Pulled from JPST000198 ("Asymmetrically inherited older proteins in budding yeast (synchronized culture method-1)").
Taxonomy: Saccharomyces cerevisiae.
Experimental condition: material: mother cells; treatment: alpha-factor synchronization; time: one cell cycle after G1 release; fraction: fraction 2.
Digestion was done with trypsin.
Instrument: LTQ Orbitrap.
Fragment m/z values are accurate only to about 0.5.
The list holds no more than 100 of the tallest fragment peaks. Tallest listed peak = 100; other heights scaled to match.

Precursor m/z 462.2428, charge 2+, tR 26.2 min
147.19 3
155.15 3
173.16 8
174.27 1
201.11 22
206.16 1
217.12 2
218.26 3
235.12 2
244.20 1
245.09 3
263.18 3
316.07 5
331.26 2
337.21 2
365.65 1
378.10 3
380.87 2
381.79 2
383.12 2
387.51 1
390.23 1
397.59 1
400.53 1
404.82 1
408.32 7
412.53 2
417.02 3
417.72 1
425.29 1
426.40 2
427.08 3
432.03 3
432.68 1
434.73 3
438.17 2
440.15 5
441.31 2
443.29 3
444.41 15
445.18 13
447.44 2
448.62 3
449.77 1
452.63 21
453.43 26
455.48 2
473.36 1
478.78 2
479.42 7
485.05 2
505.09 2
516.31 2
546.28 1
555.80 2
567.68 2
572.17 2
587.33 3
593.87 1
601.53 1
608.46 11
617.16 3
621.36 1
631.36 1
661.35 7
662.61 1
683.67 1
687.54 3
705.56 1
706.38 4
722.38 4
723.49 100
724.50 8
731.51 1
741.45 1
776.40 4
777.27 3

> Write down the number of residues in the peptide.
It contains 9 residues.

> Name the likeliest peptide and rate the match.
AEDEAALAK[+6.0201]
Estimated probability: 0.99

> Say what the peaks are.
173.16 a2 | 201.11 b2 | 316.07 b3 | 408.32 y4 | 453.43 precursor-H2O 2+ | 479.42 y5 | 587.33 b6 | 608.46 y6 | 706.38 y7-NH3 | 723.49 y7 | 724.50 y7 iso1

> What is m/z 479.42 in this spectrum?
It is y5 at m/z 479.42: the last 5 residues (AALAK), charge 1+.

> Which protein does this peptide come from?
Large ribosomal subunit protein eL8A (RPL8A, P17076), residues 205 to 213 (other genes whose proteins hold it: 1).

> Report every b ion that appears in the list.
b2, b3 and b6.

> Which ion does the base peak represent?
It is y7 at m/z 723.49: the last 7 residues (DEAALAK), charge 1+.